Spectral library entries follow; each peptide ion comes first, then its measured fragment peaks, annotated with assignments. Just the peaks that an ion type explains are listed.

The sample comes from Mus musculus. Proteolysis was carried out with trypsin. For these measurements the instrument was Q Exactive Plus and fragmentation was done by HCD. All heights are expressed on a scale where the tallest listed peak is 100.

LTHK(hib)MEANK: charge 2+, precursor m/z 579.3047
110.07 : 65 imm(H)
129.10 : 100 y1-H2O
130.09 : 26 y1-NH3
147.11 : 38 y1
187.14 : 30 a2
215.14 : 9 b2
221.10 : 4 int TH-H2O
239.11 : 18 int TH
244.13 : 17 y2-NH3
261.09 : 5 int ME
261.16 : 30 y2
324.20 : 8 a3
332.19 : 25 y3
334.19 : 22 b3-H2O
346.18 : 10 int K(hib)M
352.20 : 64 b3
443.23 : 5 y4-H2O
453.25 : 16 int THK(hib)
461.24 : 14 y4
463.23 : 10 y7-H2O++
463.73 : 8 y7-NH3++
472.24 : 73 y7++
475.22 : 17 int K(hib)ME
483.24 : 8 int HK(hib)M
513.76 : 7 y8-H2O++
522.76 : 26 y8++
538.34 : 9 a4
546.26 : 7 int K(hib)MEA
566.33 : 26 b4
584.29 : 6 int THK(hib)M
592.28 : 38 y5
612.28 : 18 int HK(hib)ME
697.38 : 12 b5
789.39 : 7 y6-NH3
806.41 : 57 y6
826.42 : 17 b6
897.45 : 10 b7
926.45 : 5 y7-NH3
943.47 : 27 y7
1044.52 : 7 y8
Confidence in the match: 90%

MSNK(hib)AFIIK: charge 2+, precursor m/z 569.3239
104.05 : 100 imm(M)
120.08 : 24 imm(F)
129.10 : 40 y1-H2O
130.09 : 35 y1-NH3
147.11 : 69 y1
191.09 : 43 a2
202.08 : 8 int SN
219.08 : 20 b2
219.11 : 9 int AF
260.20 : 55 y2
286.18 : 8 int K(hib)A
329.18 : 24 int NK(hib)
332.20 : 16 int AFI
373.28 : 20 y3
398.21 : 9 int SNK(hib)-H2O
400.22 : 15 int NK(hib)A
416.22 : 18 int SNK(hib)
433.25 : 21 int K(hib)AF
487.26 : 21 int SNK(hib)A
520.35 : 32 y4
591.39 : 38 y5
805.52 : 25 y6
878.44 : 8 b7
919.56 : 30 y7
988.58 : 7 y8-H2O
989.57 : 11 y8-NH3
1006.60 : 45 y8
Confidence in the match: 90%